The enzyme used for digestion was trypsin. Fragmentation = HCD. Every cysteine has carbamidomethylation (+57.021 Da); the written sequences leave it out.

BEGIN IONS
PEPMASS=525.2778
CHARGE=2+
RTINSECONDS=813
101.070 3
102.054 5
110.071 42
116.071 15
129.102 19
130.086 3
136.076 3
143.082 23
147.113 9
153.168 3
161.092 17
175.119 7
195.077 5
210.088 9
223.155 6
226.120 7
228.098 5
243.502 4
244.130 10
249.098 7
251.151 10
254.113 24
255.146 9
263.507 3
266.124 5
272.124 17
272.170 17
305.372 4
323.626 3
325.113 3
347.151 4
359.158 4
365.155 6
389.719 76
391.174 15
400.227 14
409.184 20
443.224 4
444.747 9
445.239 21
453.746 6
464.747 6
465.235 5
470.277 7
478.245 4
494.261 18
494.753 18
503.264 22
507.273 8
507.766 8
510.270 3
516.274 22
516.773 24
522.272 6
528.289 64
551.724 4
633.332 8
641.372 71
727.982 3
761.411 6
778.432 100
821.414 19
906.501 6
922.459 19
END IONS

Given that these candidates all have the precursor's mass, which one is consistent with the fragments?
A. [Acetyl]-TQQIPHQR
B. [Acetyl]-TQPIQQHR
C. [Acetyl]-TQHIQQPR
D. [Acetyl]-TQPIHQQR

Option C: [Acetyl]-TQHIQQPR. Count the b and y ions that match: 6 for A, 6 for B, 12 for C and 6 for D.

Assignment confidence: high
Ions assigned:
ion	m/z
y1 +R	175.119
y2 +P	272.170
y3 +Q	400.227
y4 +Q	528.289
y5 +I	641.372
y6 +H	778.432
y6++	389.719
y7 +Q	906.501
y7++	453.746
b2 +[Acetyl]-TQ	272.124
b3 +H	409.184
b4 +I	522.272
y2-NH3	255.146
y6-NH3	761.411
y7-NH3++	445.239
b2-H2O	254.113
b3-H2O	391.174
a1	116.071
a2	244.130
parent-H2O++	516.274
internal HI-CO	223.155
internal QP	226.120
internal HI	251.151
internal QH	266.124
immonium Q	101.070
immonium H	110.071
parent-H2O++ isotope	516.773